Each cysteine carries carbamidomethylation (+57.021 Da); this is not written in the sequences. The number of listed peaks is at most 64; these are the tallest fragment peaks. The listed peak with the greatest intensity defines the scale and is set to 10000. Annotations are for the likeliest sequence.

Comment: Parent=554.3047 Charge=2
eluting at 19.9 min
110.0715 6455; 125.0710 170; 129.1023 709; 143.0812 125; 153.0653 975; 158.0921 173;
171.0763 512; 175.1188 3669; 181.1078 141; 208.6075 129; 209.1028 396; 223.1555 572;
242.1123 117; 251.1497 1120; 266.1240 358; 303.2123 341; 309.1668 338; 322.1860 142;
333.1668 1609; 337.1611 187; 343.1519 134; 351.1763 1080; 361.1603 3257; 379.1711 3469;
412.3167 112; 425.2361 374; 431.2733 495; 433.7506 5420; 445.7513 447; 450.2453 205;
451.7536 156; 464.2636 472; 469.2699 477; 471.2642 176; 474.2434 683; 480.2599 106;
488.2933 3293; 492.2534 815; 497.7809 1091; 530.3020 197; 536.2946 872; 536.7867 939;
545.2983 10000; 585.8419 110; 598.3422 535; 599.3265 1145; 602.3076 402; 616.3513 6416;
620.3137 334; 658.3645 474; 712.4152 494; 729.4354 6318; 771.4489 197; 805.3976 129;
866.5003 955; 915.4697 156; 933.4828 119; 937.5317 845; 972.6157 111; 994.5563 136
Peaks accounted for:
* 175.1188 = y1+ +R
* 303.2123 = y2+ +K
* 431.2733 = y4+ +GA
* 488.2933 = y5+ +G
* 616.3513 = y6+ +Q
* 729.4354 = y7+ +L
* 866.5003 = y8+ +H
* 433.7506 = y8++
* 937.5317 = y9+ +A
* 469.2699 = y9++
* 994.5563 = y10+ +G
* 497.7809 = y10++
* 171.0763 = b2+ +(+42.01)-AG
* 242.1123 = b3+ +A
* 379.1711 = b4+ +H
* 492.2534 = b5+ +L
* 620.3137 = b6+ +Q
* 805.3976 = b9+ +GGA
* 933.4828 = b10+ +K
* 158.0921 = y1-NH3+
* 471.2642 = y5-NH3+
* 599.3265 = y6-NH3+
* 712.4152 = y7-NH3+
* 425.2361 = y8-NH3++
* 153.0653 = b2-H2O+
* 361.1603 = b4-H2O+
* 474.2434 = b5-H2O+
* 602.3076 = b6-H2O+
* 915.4697 = b10-H2O+
* 143.0812 = a2+
* 351.1763 = a4+
* 464.2636 = a5+
* 545.2983 = parent-H2O++
* 181.1078 = int. AH-CO
* 209.1028 = int. AH
* 223.1555 = int. HL-CO
* 251.1497 = int. HL
* 266.1240 = int. GAH
* 322.1860 = int. AHL
* 450.2453 = int. AHLQ
* 110.0715 = immonium H
Candidate peptides:
* (+42.01)-AGAHLQGGAKR (75%)
Neutral mass: 1106.595 Da

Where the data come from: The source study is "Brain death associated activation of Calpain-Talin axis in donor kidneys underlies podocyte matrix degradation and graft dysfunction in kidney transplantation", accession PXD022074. The sample derives from Homo sapiens. Digestion: trypsin. Measured on Q Exactive HF.